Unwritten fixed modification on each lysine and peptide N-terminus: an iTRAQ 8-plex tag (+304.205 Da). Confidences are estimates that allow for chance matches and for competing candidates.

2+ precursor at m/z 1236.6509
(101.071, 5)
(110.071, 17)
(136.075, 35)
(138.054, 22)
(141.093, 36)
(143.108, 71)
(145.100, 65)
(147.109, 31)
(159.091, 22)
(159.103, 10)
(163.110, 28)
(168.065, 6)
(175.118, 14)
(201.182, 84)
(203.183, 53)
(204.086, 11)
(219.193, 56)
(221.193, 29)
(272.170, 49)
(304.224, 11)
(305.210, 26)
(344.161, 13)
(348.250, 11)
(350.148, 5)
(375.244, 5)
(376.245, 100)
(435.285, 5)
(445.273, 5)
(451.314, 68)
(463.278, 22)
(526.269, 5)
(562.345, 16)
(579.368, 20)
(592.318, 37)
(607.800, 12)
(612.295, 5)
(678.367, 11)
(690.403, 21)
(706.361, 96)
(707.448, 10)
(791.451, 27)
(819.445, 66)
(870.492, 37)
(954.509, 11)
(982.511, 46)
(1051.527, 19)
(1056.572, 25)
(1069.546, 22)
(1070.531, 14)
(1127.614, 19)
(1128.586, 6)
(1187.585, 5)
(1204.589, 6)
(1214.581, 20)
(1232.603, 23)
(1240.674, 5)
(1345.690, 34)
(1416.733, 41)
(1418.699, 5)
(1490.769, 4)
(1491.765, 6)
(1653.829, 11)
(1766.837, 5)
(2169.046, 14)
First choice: ASENIYSYLAWYQQK
How sure: 99%
Mods: only the fixed ones | Monoisotopic mass: 2471.2946 Da | Precursor error: -3.0 ppm | Precursor neutral mass: 2471.287 Da | Order not shown by the fragments: Y12-Q13
What each peak is:
(101.071, 5) = Imm-Q
(110.071, 17) = ?
(136.075, 35) = Imm-Y
(138.054, 22) = ?
(141.093, 36) = ?
(143.108, 71) = ?
(145.100, 65) = ?
(147.109, 31) = ?
(159.091, 22) = Imm-W
(159.103, 10) = ?
(163.110, 28) = ?
(168.065, 6) = ?
(175.118, 14) = ?
(201.182, 84) = ?
(203.183, 53) = ?
(204.086, 11) = ?
(219.193, 56) = ?
(221.193, 29) = ?
(272.170, 49) = ?
(304.224, 11) = ?
(305.210, 26) = intact tag
(344.161, 13) = ?
(348.250, 11) = a1
(350.148, 5) = internal WY
(375.244, 5) = ?
(376.245, 100) = b1
(435.285, 5) = a2
(445.273, 5) = b2-H2O
(451.314, 68) = y1
(463.278, 22) = b2
(526.269, 5) = ?
(562.345, 16) = y2-NH3
(579.368, 20) = y2
(592.318, 37) = b3
(607.800, 12) = ?
(612.295, 5) = ?
(678.367, 11) = a4
(690.403, 21) = y3-NH3
(706.361, 96) = b4
(707.448, 10) = ?
(791.451, 27) = a5
(819.445, 66) = b5
(870.492, 37) = y4
(954.509, 11) = a6
(982.511, 46) = b6
(1051.527, 19) = b7-H2O
(1056.572, 25) = y5
(1069.546, 22) = b7
(1070.531, 14) = ?
(1127.614, 19) = y6
(1128.586, 6) = ?
(1187.585, 5) = ?
(1204.589, 6) = ?
(1214.581, 20) = b8-H2O
(1232.603, 23) = b8
(1240.674, 5) = y7
(1345.690, 34) = b9
(1416.733, 41) = b10
(1418.699, 5) = ?
(1490.769, 4) = y9
(1491.765, 6) = y9 isotope
(1653.829, 11) = y10
(1766.837, 5) = ?
(2169.046, 14) = ?

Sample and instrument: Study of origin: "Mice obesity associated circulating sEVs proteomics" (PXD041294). Conditions of this sample: organism: Mus musculus; strain: C57BL/6; material: circulating small extracellular vesicles from blood; extract: ultracentrifugation-purified small extracellular vesicles, tryptic peptides; diet: control diet and high fat diet samples mixed (iTRAQ). The peptides come from proteins digested with trypsin. Instrument for these spectra: Q Exactive.